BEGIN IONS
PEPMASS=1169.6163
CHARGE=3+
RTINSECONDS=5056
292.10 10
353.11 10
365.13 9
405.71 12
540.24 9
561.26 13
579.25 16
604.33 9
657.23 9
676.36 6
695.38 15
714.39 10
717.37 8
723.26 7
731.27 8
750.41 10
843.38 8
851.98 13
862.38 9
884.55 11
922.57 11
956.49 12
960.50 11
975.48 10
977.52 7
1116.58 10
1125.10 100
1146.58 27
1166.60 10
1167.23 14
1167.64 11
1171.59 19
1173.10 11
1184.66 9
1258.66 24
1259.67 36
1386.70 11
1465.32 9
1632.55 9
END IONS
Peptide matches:
1) FMQTAPWLGLIPGAEGQIVNAQDGESPLVNLLK (60%)
2) something unlisted (40%)
Peak annotations: 1184.66 = y(11), 1125.10 = y(22)²⁺, 579.25 = b(5), 862.38 = b(7), 975.48 = b(8), 1258.66 = b(11), 1167.64 = y(11)-NH3, 1116.58 = y(22)-NH3²⁺, 561.26 = b(5)-H2O, 540.24 = PGAEGQ internal, 1259.67 = b(11) 13C

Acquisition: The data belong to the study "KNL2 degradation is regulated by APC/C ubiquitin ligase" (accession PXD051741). Sample organism: Arabidopsis thaliana. The peptides come from proteins digested with trypsin. The instrument used was maXis.